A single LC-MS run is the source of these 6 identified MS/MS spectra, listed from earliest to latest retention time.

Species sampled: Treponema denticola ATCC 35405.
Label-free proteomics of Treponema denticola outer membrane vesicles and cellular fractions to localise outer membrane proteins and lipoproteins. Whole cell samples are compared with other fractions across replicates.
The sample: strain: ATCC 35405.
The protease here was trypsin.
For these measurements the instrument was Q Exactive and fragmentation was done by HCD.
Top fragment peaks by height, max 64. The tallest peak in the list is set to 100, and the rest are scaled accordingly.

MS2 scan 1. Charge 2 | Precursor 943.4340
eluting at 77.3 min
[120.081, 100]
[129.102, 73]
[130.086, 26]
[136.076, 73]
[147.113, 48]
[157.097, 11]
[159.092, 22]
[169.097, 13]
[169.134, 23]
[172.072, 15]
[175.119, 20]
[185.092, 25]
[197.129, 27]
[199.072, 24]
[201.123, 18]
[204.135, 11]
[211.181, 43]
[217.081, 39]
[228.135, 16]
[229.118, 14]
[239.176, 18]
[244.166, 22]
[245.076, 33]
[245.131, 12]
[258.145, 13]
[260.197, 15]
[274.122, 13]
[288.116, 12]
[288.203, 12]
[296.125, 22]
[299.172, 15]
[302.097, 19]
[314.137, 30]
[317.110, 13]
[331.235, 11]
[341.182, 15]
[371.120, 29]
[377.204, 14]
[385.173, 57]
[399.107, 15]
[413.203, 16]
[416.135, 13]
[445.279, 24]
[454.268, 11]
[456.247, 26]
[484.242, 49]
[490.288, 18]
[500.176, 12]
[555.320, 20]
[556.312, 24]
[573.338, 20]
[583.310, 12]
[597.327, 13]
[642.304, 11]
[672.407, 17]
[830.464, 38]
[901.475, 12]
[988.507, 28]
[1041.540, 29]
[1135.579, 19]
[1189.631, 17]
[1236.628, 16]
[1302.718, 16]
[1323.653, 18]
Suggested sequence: N[Deamidated]EGNFSTFSNDVQNALK, high, 95%
Mods: deamidation on N1 | Calculated mass: 1884.8490 Da
Peak labels:
[120.081, 100] <immonium F>
[129.102, 73] <y1-H2O+>
[130.086, 26] <y1-NH3+>
[136.076, 73] <n/a>
[147.113, 48] <y1+>
[157.097, 11] <n/a>
[159.092, 22] <n/a>
[169.097, 13] <n/a>
[169.134, 23] <n/a>
[172.072, 15] <n/a>
[175.119, 20] <n/a>
[185.092, 25] <n/a>
[197.129, 27] <n/a>
[199.072, 24] <n/a>
[201.123, 18] <n/a>
[204.135, 11] <n/a>
[211.181, 43] <n/a>
[217.081, 39] <a2+>
[228.135, 16] <n/a>
[229.118, 14] <n/a>
[239.176, 18] <n/a>
[244.166, 22] <n/a>
[245.076, 33] <b2+>
[245.131, 12] <n/a>
[258.145, 13] <n/a>
[260.197, 15] <y2+>
[274.122, 13] <n/a>
[288.116, 12] <n/a>
[288.203, 12] <n/a>
[296.125, 22] <n/a>
[299.172, 15] <internal-NAL>
[302.097, 19] <b3+>
[314.137, 30] <n/a>
[317.110, 13] <internal-SND>
[331.235, 11] <y3+>
[341.182, 15] <n/a>
[371.120, 29] <n/a>
[377.204, 14] <n/a>
[385.173, 57] <n/a>
[399.107, 15] <b4-NH3+>
[413.203, 16] <n/a>
[416.135, 13] <b4+>
[445.279, 24] <y4+>
[454.268, 11] <n/a>
[456.247, 26] <n/a>
[484.242, 49] <n/a>
[490.288, 18] <n/a>
[500.176, 12] <n/a>
[555.320, 20] <n/a>
[556.312, 24] <y5-NH3+>
[573.338, 20] <y5+>
[583.310, 12] <n/a>
[597.327, 13] <n/a>
[642.304, 11] <n/a>
[672.407, 17] <y6+>
[830.464, 38] <n/a>
[901.475, 12] <y8+>
[988.507, 28] <y9+>
[1041.540, 29] <n/a>
[1135.579, 19] <y10+>
[1189.631, 17] <n/a>
[1236.628, 16] <y11+>
[1302.718, 16] <n/a>
[1323.653, 18] <y12+>

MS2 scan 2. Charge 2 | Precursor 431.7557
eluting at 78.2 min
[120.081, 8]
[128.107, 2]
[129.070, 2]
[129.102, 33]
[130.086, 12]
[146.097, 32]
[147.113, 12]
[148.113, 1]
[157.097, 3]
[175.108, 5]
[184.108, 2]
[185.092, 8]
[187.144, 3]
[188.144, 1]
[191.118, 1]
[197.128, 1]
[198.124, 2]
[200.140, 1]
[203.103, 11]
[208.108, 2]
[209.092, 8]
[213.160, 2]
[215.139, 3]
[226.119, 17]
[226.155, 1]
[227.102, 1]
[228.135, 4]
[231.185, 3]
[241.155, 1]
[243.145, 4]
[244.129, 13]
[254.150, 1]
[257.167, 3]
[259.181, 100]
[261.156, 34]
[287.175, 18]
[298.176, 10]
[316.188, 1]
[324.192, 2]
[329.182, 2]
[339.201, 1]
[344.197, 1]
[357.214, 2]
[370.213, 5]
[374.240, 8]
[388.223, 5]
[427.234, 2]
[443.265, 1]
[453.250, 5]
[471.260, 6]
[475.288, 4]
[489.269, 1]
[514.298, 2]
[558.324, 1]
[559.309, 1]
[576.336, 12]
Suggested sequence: [Delta:H(2)C(2)]-FITTINK, high, 85%
Mods: an acetaldehyde adduct on the N-terminus | Calculated mass: 861.4960 Da
Peak labels:
[120.081, 8] <immonium F>
[128.107, 2] <n/a>
[129.070, 2] <n/a>
[129.102, 33] <y1-H2O+>
[130.086, 12] <y1-NH3+>
[146.097, 32] <a1+>
[147.113, 12] <y1+>
[148.113, 1] <n/a>
[157.097, 3] <n/a>
[175.108, 5] <internal-TT-CO>
[184.108, 2] <n/a>
[185.092, 8] <internal-TT-H2O>
[187.144, 3] <internal-IT-CO>
[188.144, 1] <n/a>
[191.118, 1] <n/a>
[197.128, 1] <internal-IT-H2O>
[198.124, 2] <n/a>
[200.140, 1] <internal-IN-CO>
[203.103, 11] <internal-TT>
[208.108, 2] <n/a>
[209.092, 8] <n/a>
[213.160, 2] <n/a>
[215.139, 3] <internal-IT>
[226.119, 17] <n/a>
[226.155, 1] <n/a>
[227.102, 1] <n/a>
[228.135, 4] <internal-IN>
[231.185, 3] <n/a>
[241.155, 1] <n/a>
[243.145, 4] <y2-H2O+>
[244.129, 13] <y2-NH3+>
[254.150, 1] <n/a>
[257.167, 3] <n/a>
[259.181, 100] <a2+>
[261.156, 34] <y2+>
[287.175, 18] <b2+>
[298.176, 10] <internal-ITT-H2O>
[316.188, 1] <internal-ITT>
[324.192, 2] <n/a>
[329.182, 2] <internal-TIN>
[339.201, 1] <n/a>
[344.197, 1] <n/a>
[357.214, 2] <y3-NH3+>
[370.213, 5] <b3-H2O+>
[374.240, 8] <y3+>
[388.223, 5] <b3+>
[427.234, 2] <n/a>
[443.265, 1] <n/a>
[453.250, 5] <n/a>
[471.260, 6] <b4-H2O+>
[475.288, 4] <y4+>
[489.269, 1] <b4+>
[514.298, 2] <n/a>
[558.324, 1] <y5-H2O+>
[559.309, 1] <y5-NH3+>
[576.336, 12] <y5+>

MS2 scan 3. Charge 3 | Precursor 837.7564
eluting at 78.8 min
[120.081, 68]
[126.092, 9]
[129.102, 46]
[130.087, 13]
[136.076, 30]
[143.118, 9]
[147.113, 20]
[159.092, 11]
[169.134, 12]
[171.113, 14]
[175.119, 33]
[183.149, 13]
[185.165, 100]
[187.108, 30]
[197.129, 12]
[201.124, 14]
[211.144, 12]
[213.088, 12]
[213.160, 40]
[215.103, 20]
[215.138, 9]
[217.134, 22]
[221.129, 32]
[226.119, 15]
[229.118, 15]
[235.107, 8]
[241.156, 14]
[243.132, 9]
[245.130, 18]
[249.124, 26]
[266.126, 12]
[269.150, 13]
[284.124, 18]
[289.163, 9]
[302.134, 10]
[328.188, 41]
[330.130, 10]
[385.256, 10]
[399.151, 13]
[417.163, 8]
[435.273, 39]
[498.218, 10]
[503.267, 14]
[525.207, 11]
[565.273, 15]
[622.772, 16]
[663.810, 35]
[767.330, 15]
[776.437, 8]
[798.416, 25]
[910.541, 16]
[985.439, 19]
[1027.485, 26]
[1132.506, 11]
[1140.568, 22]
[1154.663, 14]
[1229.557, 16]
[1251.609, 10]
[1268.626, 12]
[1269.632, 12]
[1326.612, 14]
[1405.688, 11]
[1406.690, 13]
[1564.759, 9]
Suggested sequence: VIDVDSVAFSAHQLGGDFTDFIR picked at isotope +2, high, 90%
Mods: none | Calculated mass: 2508.2285 Da
Peak labels:
[120.081, 68] <immonium F>
[126.092, 9] <n/a>
[129.102, 46] <n/a>
[130.087, 13] <n/a>
[136.076, 30] <n/a>
[143.118, 9] <n/a>
[147.113, 20] <n/a>
[159.092, 11] <n/a>
[169.134, 12] <n/a>
[171.113, 14] <n/a>
[175.119, 33] <y1+>
[183.149, 13] <n/a>
[185.165, 100] <a2+>
[187.108, 30] <n/a>
[197.129, 12] <n/a>
[201.124, 14] <n/a>
[211.144, 12] <n/a>
[213.088, 12] <n/a>
[213.160, 40] <b2+>
[215.103, 20] <n/a>
[215.138, 9] <n/a>
[217.134, 22] <n/a>
[221.129, 32] <n/a>
[226.119, 15] <n/a>
[229.118, 15] <n/a>
[235.107, 8] <n/a>
[241.156, 14] <n/a>
[243.132, 9] <n/a>
[245.130, 18] <n/a>
[249.124, 26] <n/a>
[266.126, 12] <n/a>
[269.150, 13] <n/a>
[284.124, 18] <internal-VDS-H2O>
[289.163, 9] <n/a>
[302.134, 10] <internal-VDS>
[328.188, 41] <b3+>
[330.130, 10] <internal-DVD>
[385.256, 10] <n/a>
[399.151, 13] <n/a>
[417.163, 8] <internal-DVDS>
[435.273, 39] <y3+>
[498.218, 10] <n/a>
[503.267, 14] <n/a>
[525.207, 11] <n/a>
[565.273, 15] <n/a>
[622.772, 16] <n/a>
[663.810, 35] <n/a>
[767.330, 15] <n/a>
[776.437, 8] <n/a>
[798.416, 25] <y6+>
[910.541, 16] <n/a>
[985.439, 19] <n/a>
[1027.485, 26] <y9+>
[1132.506, 11] <n/a>
[1140.568, 22] <y10+>
[1154.663, 14] <n/a>
[1229.557, 16] <n/a>
[1251.609, 10] <y11-NH3+>
[1268.626, 12] <y11+>
[1269.632, 12] <y11+ isotope>
[1326.612, 14] <n/a>
[1405.688, 11] <y12+>
[1406.690, 13] <y12+ isotope>
[1564.759, 9] <n/a>

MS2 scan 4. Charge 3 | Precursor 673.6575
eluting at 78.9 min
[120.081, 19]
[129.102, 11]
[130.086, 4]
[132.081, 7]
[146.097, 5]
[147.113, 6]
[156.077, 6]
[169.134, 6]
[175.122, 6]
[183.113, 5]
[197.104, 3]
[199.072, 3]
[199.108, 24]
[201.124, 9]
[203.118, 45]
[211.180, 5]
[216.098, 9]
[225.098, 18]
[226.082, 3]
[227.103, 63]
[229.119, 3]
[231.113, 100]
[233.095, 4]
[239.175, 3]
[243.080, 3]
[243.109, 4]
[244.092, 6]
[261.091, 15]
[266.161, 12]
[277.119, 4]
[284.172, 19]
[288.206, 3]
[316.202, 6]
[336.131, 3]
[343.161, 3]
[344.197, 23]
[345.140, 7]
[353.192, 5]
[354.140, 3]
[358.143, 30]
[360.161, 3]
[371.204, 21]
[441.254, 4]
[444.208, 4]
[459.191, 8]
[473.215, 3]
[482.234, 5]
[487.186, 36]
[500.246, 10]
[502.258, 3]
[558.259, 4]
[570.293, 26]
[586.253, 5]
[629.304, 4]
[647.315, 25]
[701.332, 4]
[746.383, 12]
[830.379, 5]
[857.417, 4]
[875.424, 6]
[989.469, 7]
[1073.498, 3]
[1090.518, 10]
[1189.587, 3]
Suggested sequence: [Delta:H(2)C(2)]-FGLPEMEVTNEVFESHK, high, 90%
Mods: an acetaldehyde adduct on the N-terminus | Calculated mass: 2017.9455 Da
Peak labels:
[120.081, 19] <immonium F>
[129.102, 11] <y1-H2O+>
[130.086, 4] <y1-NH3+>
[132.081, 7] <n/a>
[146.097, 5] <a1+>
[147.113, 6] <y1+>
[156.077, 6] <n/a>
[169.134, 6] <n/a>
[175.122, 6] <n/a>
[183.113, 5] <internal-VT-H2O>
[197.104, 3] <internal-SH-CO>
[199.072, 3] <n/a>
[199.108, 24] <internal-PE-CO>
[201.124, 9] <internal-VT>
[203.118, 45] <a2+>
[211.180, 5] <n/a>
[216.098, 9] <internal-TN>
[225.098, 18] <internal-SH>
[226.082, 3] <internal-NE-H2O>
[227.103, 63] <internal-PE>
[229.119, 3] <internal-EV>
[231.113, 100] <b2+>
[233.095, 4] <internal-EM-CO>
[239.175, 3] <n/a>
[243.080, 3] <internal-EM-H2O>
[243.109, 4] <n/a>
[244.092, 6] <internal-NE>
[261.091, 15] <internal-EM>
[266.161, 12] <y2-H2O+>
[277.119, 4] <internal-FE>
[284.172, 19] <y2+>
[288.206, 3] <n/a>
[316.202, 6] <a3+>
[336.131, 3] <internal-ESH-H2O>
[343.161, 3] <internal-NEV>
[344.197, 23] <b3+>
[345.140, 7] <internal-TNE>
[353.192, 5] <y3-H2O+>
[354.140, 3] <internal-ESH>
[358.143, 30] <internal-PEM>
[360.161, 3] <internal-MEV>
[371.204, 21] <y3+>
[441.254, 4] <b4+>
[444.208, 4] <internal-EVTN>
[459.191, 8] <n/a>
[473.215, 3] <n/a>
[482.234, 5] <y4-H2O+>
[487.186, 36] <internal-PEME>
[500.246, 10] <y4+>
[502.258, 3] <n/a>
[558.259, 4] <n/a>
[570.293, 26] <b5+>
[586.253, 5] <internal-PEMEV>
[629.304, 4] <y5-H2O+>
[647.315, 25] <y5+>
[701.332, 4] <b6+>
[746.383, 12] <y6+>
[830.379, 5] <b7+>
[857.417, 4] <y7-H2O+>
[875.424, 6] <y7+>
[989.469, 7] <y8+>
[1073.498, 3] <y9-NH3+>
[1090.518, 10] <y9+>
[1189.587, 3] <y10+>

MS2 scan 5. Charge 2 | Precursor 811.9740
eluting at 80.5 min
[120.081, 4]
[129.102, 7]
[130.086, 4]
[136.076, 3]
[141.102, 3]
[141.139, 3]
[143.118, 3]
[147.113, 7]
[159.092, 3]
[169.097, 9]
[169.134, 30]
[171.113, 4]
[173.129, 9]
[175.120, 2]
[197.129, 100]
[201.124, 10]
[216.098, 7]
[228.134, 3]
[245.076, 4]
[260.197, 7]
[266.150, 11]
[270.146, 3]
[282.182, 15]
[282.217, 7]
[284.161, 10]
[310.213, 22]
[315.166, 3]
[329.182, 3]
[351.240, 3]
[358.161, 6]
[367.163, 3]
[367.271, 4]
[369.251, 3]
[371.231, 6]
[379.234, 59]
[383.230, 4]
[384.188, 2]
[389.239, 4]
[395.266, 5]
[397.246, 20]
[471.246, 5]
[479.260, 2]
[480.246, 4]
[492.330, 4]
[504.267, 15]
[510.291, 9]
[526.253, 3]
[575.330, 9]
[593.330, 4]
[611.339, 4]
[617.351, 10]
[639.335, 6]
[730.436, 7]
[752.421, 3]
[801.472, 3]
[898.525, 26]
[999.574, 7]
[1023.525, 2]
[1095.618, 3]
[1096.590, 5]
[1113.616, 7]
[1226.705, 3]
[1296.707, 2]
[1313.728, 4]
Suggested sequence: [Delta:H(2)C(2)]-LGISLNTPALIDELK, high, 90%
Mods: an acetaldehyde adduct on the N-terminus | Calculated mass: 1621.9291 Da
Peak labels:
[120.081, 4] <n/a>
[129.102, 7] <y1-H2O+>
[130.086, 4] <y1-NH3+>
[136.076, 3] <n/a>
[141.102, 3] <internal-PA-CO>
[141.139, 3] <n/a>
[143.118, 3] <internal-GI-CO>
[147.113, 7] <y1+>
[159.092, 3] <n/a>
[169.097, 9] <internal-PA>
[169.134, 30] <a2+>
[171.113, 4] <internal-GI>
[173.129, 9] <internal-IS-CO>
[175.120, 2] <n/a>
[197.129, 100] <b2+>
[201.124, 10] <internal-IS>
[216.098, 7] <internal-NT>
[228.134, 3] <internal-LN>
[245.076, 4] <internal-DE>
[260.197, 7] <y2+>
[266.150, 11] <n/a>
[270.146, 3] <internal-TPA>
[282.182, 15] <internal-PAL>
[282.217, 7] <a3+>
[284.161, 10] <n/a>
[310.213, 22] <b3+>
[315.166, 3] <internal-SLN>
[329.182, 3] <internal-LNT>
[351.240, 3] <n/a>
[358.161, 6] <internal-IDE>
[367.163, 3] <n/a>
[367.271, 4] <n/a>
[369.251, 3] <a4+>
[371.231, 6] <y3-H2O+>
[379.234, 59] <b4-H2O+>
[383.230, 4] <internal-TPAL>
[384.188, 2] <internal-NTPA>
[389.239, 4] <y3+>
[395.266, 5] <internal-PALI>
[397.246, 20] <b4+>
[471.246, 5] <internal-LIDE>
[479.260, 2] <n/a>
[480.246, 4] <n/a>
[492.330, 4] <n/a>
[504.267, 15] <y4+>
[510.291, 9] <internal-PALID>
[526.253, 3] <n/a>
[575.330, 9] <n/a>
[593.330, 4] <n/a>
[611.339, 4] <n/a>
[617.351, 10] <y5+>
[639.335, 6] <internal-PALIDE>
[730.436, 7] <y6+>
[752.421, 3] <n/a>
[801.472, 3] <y7+>
[898.525, 26] <y8+>
[999.574, 7] <y9+>
[1023.525, 2] <n/a>
[1095.618, 3] <n/a>
[1096.590, 5] <y10-NH3+>
[1113.616, 7] <y10+>
[1226.705, 3] <y11+>
[1296.707, 2] <y12-NH3+>
[1313.728, 4] <y12+>

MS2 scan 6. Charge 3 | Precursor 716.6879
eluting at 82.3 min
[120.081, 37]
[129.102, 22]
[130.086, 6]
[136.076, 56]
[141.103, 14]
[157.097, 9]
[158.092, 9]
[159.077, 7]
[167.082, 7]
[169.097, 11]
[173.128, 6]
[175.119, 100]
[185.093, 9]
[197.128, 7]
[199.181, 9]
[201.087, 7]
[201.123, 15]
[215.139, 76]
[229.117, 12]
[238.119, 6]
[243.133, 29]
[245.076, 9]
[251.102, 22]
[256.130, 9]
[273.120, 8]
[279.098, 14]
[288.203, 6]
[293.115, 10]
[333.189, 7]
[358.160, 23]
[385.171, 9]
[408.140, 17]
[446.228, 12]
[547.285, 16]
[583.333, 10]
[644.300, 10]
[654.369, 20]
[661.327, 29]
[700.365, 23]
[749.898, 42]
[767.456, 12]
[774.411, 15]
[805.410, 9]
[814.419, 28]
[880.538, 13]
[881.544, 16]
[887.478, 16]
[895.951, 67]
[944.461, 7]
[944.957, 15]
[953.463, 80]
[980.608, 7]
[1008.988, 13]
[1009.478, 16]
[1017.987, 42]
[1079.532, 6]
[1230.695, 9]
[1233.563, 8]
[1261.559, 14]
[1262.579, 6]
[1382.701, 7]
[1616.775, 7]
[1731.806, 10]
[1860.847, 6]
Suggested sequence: IEDYEVFLTELLNTGVDR with a sodium ion in place of a proton (+21.982 Da) (unlocalised), high, 90%
Peak labels:
[120.081, 37] <immonium F>
[129.102, 22] <internal-GV-CO>
[130.086, 6] <n/a>
[136.076, 56] <immonium Y>
[141.103, 14] <n/a>
[157.097, 9] <internal-GV>
[158.092, 9] <y1-NH3+>
[159.077, 7] <internal-TG>
[167.082, 7] <n/a>
[169.097, 11] <n/a>
[173.128, 6] <n/a>
[175.119, 100] <y1+>
[185.093, 9] <n/a>
[197.128, 7] <n/a>
[199.181, 9] <n/a>
[201.087, 7] <n/a>
[201.123, 15] <internal-EV-CO>
[215.139, 76] <a2+>
[229.117, 12] <internal-EV>
[238.119, 6] <n/a>
[243.133, 29] <b2+>
[245.076, 9] <internal-ED>
[251.102, 22] <internal-DY-CO>
[256.130, 9] <n/a>
[273.120, 8] <y2-NH3+>
[279.098, 14] <internal-DY>
[288.203, 6] <n/a>
[293.115, 10] <internal-YE>
[333.189, 7] <n/a>
[358.160, 23] <b3+>
[385.171, 9] <n/a>
[408.140, 17] <internal-EDY>
[446.228, 12] <n/a>
[547.285, 16] <y5+>
[583.333, 10] <n/a>
[644.300, 10] <y6-NH3+>
[654.369, 20] <n/a>
[661.327, 29] <y6+>
[700.365, 23] <y12++>
[749.898, 42] <y13++>
[767.456, 12] <n/a>
[774.411, 15] <y7+>
[805.410, 9] <y14-H2O++>
[814.419, 28] <y14++>
[880.538, 13] <n/a>
[881.544, 16] <n/a>
[887.478, 16] <n/a>
[895.951, 67] <y15++>
[944.461, 7] <y16-H2O++>
[944.957, 15] <y16-NH3++>
[953.463, 80] <y16++>
[980.608, 7] <n/a>
[1008.988, 13] <y17-H2O++>
[1009.478, 16] <n/a>
[1017.987, 42] <y17++>
[1079.532, 6] <n/a>
[1230.695, 9] <n/a>
[1233.563, 8] <a10+>
[1261.559, 14] <b10+>
[1262.579, 6] <n/a>
[1382.701, 7] <y12-NH3+>
[1616.775, 7] <n/a>
[1731.806, 10] <n/a>
[1860.847, 6] <n/a>